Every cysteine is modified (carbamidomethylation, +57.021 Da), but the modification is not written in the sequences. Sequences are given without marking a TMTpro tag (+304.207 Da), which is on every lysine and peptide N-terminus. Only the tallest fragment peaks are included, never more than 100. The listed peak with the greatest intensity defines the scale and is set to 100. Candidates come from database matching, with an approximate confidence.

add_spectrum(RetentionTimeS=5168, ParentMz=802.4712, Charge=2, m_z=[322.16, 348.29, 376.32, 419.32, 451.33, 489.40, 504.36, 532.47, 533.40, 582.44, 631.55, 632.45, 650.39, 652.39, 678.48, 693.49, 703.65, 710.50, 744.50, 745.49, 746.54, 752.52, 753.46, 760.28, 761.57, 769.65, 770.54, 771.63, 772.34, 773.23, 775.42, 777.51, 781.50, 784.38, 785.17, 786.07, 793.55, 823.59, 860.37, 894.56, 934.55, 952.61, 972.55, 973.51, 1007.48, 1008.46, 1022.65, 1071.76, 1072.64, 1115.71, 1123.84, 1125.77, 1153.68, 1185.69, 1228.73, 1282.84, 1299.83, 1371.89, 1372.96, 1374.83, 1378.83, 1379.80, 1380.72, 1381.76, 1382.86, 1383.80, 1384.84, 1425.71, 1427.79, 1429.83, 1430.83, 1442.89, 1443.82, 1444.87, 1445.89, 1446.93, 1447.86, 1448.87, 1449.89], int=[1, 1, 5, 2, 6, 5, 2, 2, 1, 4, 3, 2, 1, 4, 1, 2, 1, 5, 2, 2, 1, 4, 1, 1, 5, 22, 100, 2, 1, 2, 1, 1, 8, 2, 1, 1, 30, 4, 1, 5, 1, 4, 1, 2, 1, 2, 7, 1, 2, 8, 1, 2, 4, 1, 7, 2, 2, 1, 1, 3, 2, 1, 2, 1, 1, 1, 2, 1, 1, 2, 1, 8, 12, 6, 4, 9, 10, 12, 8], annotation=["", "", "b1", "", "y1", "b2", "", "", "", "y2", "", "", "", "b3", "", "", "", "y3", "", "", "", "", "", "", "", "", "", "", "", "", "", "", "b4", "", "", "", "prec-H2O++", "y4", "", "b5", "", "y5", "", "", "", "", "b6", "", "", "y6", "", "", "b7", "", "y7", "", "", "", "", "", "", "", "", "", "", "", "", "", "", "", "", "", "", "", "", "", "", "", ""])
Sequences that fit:
1) AIYELQMK [confident, 99%]
Mods: only the fixed ones
Intensity explained: 28%
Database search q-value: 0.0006
Source protein: Zinc finger ZZ-type and EF-hand domain-containing protein 1 (ZZEF1, O43149)
Measured neutral mass: 1602.928 Da

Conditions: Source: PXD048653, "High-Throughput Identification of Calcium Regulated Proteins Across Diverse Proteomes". The origin of the sample is Homo sapiens. Sample conditions: strain: HEK293T; material: cell lysate, soluble fraction after heating; treatment: thermal gradient 42-62 °C (PISA); fraction: 2. Proteins were digested with trypsin. Instrument = Orbitrap Eclipse; fragmentation = CID. Fragment masses are of low resolution, good to about 0.5 m/z.